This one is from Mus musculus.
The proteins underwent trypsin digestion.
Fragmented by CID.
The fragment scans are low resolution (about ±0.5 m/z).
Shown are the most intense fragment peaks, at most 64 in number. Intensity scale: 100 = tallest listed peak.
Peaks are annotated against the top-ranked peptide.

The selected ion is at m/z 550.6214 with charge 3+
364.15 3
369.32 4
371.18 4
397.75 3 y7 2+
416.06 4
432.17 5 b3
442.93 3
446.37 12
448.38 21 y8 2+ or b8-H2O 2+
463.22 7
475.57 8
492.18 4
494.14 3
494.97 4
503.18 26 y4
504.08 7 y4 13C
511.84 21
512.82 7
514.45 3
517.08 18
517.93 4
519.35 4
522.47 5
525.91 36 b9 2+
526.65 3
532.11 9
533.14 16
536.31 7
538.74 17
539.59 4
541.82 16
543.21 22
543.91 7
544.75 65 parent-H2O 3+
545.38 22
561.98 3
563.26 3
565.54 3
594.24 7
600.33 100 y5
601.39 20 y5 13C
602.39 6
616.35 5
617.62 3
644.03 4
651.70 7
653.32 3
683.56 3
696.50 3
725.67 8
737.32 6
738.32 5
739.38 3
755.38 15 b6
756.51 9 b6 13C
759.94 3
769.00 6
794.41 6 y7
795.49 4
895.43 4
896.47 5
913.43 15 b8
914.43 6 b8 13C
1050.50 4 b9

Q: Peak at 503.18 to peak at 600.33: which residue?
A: Taking the difference yields 97.15, in agreement with proline (P), residue mass 97.05.

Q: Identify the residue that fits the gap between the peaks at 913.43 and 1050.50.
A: Measured gap 137.07 versus residue mass 137.06: a match to histidine (H).

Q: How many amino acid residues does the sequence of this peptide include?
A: It has 14 residues.

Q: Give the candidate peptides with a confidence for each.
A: QRFPPETGHPSLQR [0.99]